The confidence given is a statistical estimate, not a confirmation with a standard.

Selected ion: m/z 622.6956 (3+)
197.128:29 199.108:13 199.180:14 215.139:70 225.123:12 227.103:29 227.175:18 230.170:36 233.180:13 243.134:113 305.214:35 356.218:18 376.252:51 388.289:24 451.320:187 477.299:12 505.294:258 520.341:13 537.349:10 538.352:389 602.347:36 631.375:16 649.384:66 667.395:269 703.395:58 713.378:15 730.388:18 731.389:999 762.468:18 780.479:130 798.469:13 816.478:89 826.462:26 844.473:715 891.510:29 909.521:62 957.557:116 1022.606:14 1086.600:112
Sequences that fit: {"(+304.21)-AEPEILELESK(+304.21)": "high, 99%"}
Mass error: +0.4 ppm; Explained intensity: 96%; Species: Rattus norvegicus; Precursor neutral mass: 1865.065 Da; Order taken from the database: none
Ions assigned:
199.108	internal EP-CO
199.180	internal IL-CO
215.139	internal EI-CO
225.123	internal EI-H2O
227.103	internal EP
227.175	internal IL
243.134	internal EI
305.214	tag ion
356.218	internal EIL
376.252	b1
451.320	y1
477.299	a2
505.294	b2
520.341	y2-H2O
538.352	y2
602.347	b3
649.384	y3-H2O
667.395	y3
703.395	a4
713.378	b4-H2O
731.389	b4
762.468	y4-H2O
780.479	y4
816.478	a5
826.462	b5-H2O
844.473	b5
891.510	y5-H2O
909.521	y5
957.557	b6
1022.606	y6
1086.600	b7

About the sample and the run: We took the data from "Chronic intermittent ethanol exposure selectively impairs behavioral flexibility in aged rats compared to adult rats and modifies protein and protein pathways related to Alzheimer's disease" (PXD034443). The biological material was derived from Rattus norvegicus. Sample conditions: material: hippocampus; time: young adult (8 weeks old at start); tmt mix: ethanol gavage and water gavage rats; fraction: 15. Digest: trypsin. Data acquired on Q Exactive HF.